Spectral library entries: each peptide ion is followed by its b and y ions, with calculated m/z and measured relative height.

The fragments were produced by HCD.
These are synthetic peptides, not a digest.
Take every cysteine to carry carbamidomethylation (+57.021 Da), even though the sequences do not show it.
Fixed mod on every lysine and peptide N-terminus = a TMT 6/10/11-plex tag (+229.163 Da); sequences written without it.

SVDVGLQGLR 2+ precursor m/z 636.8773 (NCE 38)
175.12:560 y1
288.20:40 y2
317.20:320 b1
345.22:80 y3
416.27:150 b2
473.28:60 y4
531.30:1000 b3
586.37:30 y5
630.37:200 b4
643.39:170 y6
687.39:650 b5
742.46:990 y7
800.47:300 b6
857.48:170 y8
928.53:130 b7
956.55:120 y9
985.55:180 b8

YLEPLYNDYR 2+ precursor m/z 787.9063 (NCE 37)
175.12:220 y1
338.18:1000 y2
393.23:340 b1
453.21:20 y3
506.32:210 b2
567.25:20 y4
635.36:420 b3
730.32:20 y5
732.41:70 b4
843.40:10 y6
845.50:120 b5
940.45:250 y7
1008.56:20 b6
1069.49:40 y8
1122.60:10 b7
1182.58:70 y9
1237.63:50 b8

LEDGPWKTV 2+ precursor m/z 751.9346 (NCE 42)
343.25:370 b1
472.30:330 b2
576.39:230 y3
587.32:1000 b3
642.87:110 b7^2
644.35:240 b4
693.40:30 b8^2
741.40:70 b5
762.47:50 y4
859.52:110 y5
916.55:340 y6
927.48:80 b6
1031.57:50 y7
1160.61:50 y8

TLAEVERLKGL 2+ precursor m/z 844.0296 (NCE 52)
132.10:30 y1
331.22:810 b1
444.30:1000 b2
515.34:440 b3
546.38:170 y3
644.38:430 b4
659.47:60 y4
743.45:100 b5
815.57:30 y5
872.49:80 b6
1243.76:30 y9
1356.84:20 y10

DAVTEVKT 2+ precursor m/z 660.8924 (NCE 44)
120.07:20 y1
345.20:1000 b1
416.23:770 b2
477.32:230 y2
515.30:430 b3
576.39:120 y3
601.36:30 b7^2
616.35:220 b4
705.43:60 y4
745.39:370 b5
806.48:60 y5
844.46:90 b6
905.55:20 y6
976.59:30 y7

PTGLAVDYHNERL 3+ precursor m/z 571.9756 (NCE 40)
132.10:20 y1
288.20:130 y2
334.68:400 y5^2
416.21:80 y6^2
417.25:100 y3
428.27:100 b2
473.72:30 y7^2
485.29:910 b3
531.29:570 y4
598.38:1000 b4
668.35:400 y5
669.41:880 b5
768.48:80 b6
831.41:320 y6
883.51:490 b7
946.44:250 y7
1045.51:60 y8
1116.54:50 y9
1229.63:20 y10
1286.65:20 y11

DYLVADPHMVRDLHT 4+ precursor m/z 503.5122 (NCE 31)
120.07:30 y1
257.12:70 y2
336.84:20 y8^3
345.20:140 b1
369.19:270 y9^3
370.21:70 y3
407.53:10 y10^3
436.23:30 y7^2
485.24:10 y4
504.76:210 y8^2
508.26:840 b2
553.28:840 y9^2
610.80:70 y10^2
621.34:1000 b3
636.32:30 b9^2
641.34:20 y5
646.31:230 y11^2
695.85:100 y12^2
720.41:160 b4
740.40:50 y6
752.39:20 y13^2
791.45:20 b5
871.45:100 y7
906.48:100 b6
1008.50:20 y8
1105.56:10 y9